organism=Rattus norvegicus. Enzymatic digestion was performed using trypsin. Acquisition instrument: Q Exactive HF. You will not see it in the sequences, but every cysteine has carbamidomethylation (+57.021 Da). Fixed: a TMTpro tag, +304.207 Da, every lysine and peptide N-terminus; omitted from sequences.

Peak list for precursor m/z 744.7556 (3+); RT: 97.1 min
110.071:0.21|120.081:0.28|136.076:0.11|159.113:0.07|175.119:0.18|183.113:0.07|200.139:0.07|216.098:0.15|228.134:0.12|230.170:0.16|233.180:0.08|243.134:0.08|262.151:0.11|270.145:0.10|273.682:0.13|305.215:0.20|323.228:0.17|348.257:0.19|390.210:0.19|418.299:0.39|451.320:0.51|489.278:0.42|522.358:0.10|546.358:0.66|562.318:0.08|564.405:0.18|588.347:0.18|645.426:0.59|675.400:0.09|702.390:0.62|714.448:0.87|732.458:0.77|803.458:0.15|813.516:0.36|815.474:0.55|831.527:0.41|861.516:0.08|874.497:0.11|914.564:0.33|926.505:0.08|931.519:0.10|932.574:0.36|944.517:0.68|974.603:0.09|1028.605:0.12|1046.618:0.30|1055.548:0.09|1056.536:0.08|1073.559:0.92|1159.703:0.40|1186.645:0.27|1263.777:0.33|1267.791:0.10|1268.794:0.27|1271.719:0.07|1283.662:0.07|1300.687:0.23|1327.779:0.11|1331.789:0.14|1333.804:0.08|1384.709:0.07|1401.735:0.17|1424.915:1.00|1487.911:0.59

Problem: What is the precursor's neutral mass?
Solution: That works out to 2231.245 Da: (m/z − 1.00728) × 3.

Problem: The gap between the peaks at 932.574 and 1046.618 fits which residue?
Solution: The gap comes to 114.044. The residue that fits is asparagine (N), residue mass 114.043.

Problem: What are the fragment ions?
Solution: [(175.119, "y1 +R"), (262.151, "y2 +S"), (390.210, "y3 +Q"), (489.278, "y4 +V"), (588.347, "y5 +V"), (702.390, "y6 +N"), (815.474, "y7 +L"), (944.517, "y8 +E"), (1073.559, "y9 +E"), (1186.645, "y10 +L"), (1300.687, "y11 +N"), (1401.735, "y12 +T"), (418.299, "b1 +I"), (546.358, "b2 +Q"), (645.426, "b3 +V"), (732.458, "b4 +S"), (831.527, "b5 +V"), (932.574, "b6 +T"), (1046.618, "b7 +N"), (1159.703, "b8 +L"), (926.505, "y8-H2O"), (1055.548, "y9-H2O"), (1056.536, "y9-NH3"), (1283.662, "y11-NH3"), (1384.709, "y12-NH3"), (714.448, "b4-H2O"), (813.516, "b5-H2O"), (914.564, "b6-H2O"), (1028.605, "b7-H2O"), (1271.719, "b9-NH3"), (200.139, "internal QV-CO"), (216.098, "internal TN"), (228.134, "internal QV"), (243.134, "internal LE"), (305.215, "tag ion")]

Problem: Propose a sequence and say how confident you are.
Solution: IQVSVTNLEELNVVQSR
Est. probability: 99%
Runners-up: n/a

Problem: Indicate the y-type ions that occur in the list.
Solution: y1, y2, y3, y4, y5, y6, y7, y8, y9, y10, y11 and y12.

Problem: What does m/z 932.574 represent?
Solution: m/z 932.574, ion b6, the first 6 residues (IQVSVT), charge 1+.

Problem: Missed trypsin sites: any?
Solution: Missed cleavages: none.

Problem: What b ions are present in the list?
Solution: b1, b2, b3, b4, b5, b6, b7 and b8.